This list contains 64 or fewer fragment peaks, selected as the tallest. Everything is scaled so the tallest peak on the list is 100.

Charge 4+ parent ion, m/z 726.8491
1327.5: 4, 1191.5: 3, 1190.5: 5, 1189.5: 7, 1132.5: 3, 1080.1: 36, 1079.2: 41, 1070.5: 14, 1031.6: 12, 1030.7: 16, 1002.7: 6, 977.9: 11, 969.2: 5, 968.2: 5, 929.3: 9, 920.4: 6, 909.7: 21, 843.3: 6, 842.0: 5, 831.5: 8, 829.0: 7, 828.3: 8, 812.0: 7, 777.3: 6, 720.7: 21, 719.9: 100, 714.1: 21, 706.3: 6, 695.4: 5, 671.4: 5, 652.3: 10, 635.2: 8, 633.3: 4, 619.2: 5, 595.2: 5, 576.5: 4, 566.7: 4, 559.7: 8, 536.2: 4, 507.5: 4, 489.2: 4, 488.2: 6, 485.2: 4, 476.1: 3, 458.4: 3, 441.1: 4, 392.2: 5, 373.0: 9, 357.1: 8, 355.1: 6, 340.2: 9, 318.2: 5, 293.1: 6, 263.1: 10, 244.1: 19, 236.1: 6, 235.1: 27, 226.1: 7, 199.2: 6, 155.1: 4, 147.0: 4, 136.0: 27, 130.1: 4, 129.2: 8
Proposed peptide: VYENEIPGGQYTNLHFQAHSMGLGNK
Confidence in the match: 99%
Calculated monoisotopic mass: 2903.3661 Da | Mass error: +0.4 ppm | Matched intensity: 51% | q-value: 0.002 | Measured neutral mass: 2903.367 Da | Termini: one end was not made by the enzyme
Fragment annotation: 129.2: y1-H2O | 136.0: Imm-Y | 147.0: y1 | 235.1: a2 | 244.1: y2-NH3 | 263.1: b2 | 318.2: y3 | 392.2: b3 | 595.2: y11(2+) | 635.2: b5 | 706.3: y7 | 719.9: y20(3+) | 777.3: y14(2+) | 828.3: y15(2+) or b7-NH3 | 843.3: y8 | 909.7: y16(2+) | 1030.7: y19(2+) | 1079.2: y20(2+) | 1189.5: y11 | 1190.5: y11 isotope

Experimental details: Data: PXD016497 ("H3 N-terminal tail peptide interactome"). The sample comes from Xenopus laevis. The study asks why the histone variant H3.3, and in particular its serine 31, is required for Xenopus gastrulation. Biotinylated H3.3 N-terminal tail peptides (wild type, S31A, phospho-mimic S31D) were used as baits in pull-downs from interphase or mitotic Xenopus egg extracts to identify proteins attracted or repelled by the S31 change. The sample: material: egg extract; extract: biotinylated H3.3 N-terminal tail peptide pull-down, streptavidin beads. Proteolysis: trypsin. These are HCD spectra acquired on Orbitrap Fusion. The fragment scans are low resolution (about ±0.5 m/z).